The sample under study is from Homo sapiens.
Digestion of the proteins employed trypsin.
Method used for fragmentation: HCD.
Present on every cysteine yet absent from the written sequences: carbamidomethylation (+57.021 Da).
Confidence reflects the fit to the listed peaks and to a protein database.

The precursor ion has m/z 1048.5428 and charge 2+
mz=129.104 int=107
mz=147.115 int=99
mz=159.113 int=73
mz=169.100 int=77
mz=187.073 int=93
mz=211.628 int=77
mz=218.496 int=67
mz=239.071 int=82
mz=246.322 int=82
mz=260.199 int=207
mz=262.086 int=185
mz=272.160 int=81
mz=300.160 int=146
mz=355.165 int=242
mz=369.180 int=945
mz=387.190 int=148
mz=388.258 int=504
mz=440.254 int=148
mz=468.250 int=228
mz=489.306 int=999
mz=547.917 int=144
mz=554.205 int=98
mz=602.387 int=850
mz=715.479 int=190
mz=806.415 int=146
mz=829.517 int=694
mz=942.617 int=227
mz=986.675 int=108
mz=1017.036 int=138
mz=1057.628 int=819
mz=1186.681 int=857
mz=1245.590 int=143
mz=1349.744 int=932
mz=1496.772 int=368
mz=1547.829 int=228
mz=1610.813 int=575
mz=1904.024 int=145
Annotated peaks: {"489.306": "y5", "369.180": "b4-18", "1349.744": "y12", "1186.681": "y11", "602.387": "y6", "1057.628": "y10", "829.517": "y8", "1610.813": "y14", "388.258": "y4", "1496.772": "y13", "468.250": "b5-18", "942.617": "y9", "260.199": "y2", "715.479": "y7", "262.086": "int(NM(+15.99))", "387.190": "b4", "300.160": "b3", "129.104": "y1-18", "147.115": "y1", "187.073": "b2", "272.160": "a3"}
Peptide: ADISVNM(+15.99)YEDINIITGALK
Certainty: 0.99
Also possible: none
Modifications: oxidation on M7
Chemical formula: C91H150N22O32S
Monoisotopic mass: 2095.0507 Da
Precursor mass error: +9.7 ppm
Intensity explained: 82%
Bonds covered: 16 of 18
Organism: Homo sapiens
Precursor neutral mass: 2095.071 Da
Order not shown by the fragments: A1-D2, G16-A17